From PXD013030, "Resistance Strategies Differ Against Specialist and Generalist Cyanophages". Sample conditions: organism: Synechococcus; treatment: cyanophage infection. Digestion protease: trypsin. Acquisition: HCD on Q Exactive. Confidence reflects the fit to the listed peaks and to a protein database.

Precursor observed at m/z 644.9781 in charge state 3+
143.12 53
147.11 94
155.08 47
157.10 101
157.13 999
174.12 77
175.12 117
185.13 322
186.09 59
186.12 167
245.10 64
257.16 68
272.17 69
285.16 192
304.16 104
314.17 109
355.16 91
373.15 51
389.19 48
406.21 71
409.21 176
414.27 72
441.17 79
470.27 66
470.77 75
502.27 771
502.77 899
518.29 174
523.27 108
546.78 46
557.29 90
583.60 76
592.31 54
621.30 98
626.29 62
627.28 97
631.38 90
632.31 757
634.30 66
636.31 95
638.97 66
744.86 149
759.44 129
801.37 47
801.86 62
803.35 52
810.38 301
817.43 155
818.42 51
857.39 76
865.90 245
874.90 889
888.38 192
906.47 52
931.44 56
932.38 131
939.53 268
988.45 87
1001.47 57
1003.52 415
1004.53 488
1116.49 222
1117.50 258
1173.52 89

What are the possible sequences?
AIEMGRDDLDGKPEQMK (99%)

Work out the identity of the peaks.
147.11 [y1], 406.21 [y3], 632.31 [y5], 817.43 [y7], 409.21 [y7 2+], 523.27 [y9 2+], 744.86 [y13 2+], 810.38 [y14 2+], 874.90 [y15 2+], 583.60 [y15 3+], 931.44 [y16 2+], 621.30 [y16 3+], 185.13 [b2], 314.17 [b3], 888.38 [b8], 1001.47 [b9], 1116.49 [b10], 1173.52 [b11], 389.19 [y3-NH3], 801.37 [y14-H2O 2+], 801.86 [y14-NH3 2+], 865.90 [y15-H2O 2+], 157.13 [a2], 638.97 [p-H2O 3+], 186.12 [internal GK], 355.16 [internal PEQ], 1117.50 [b10 M+1]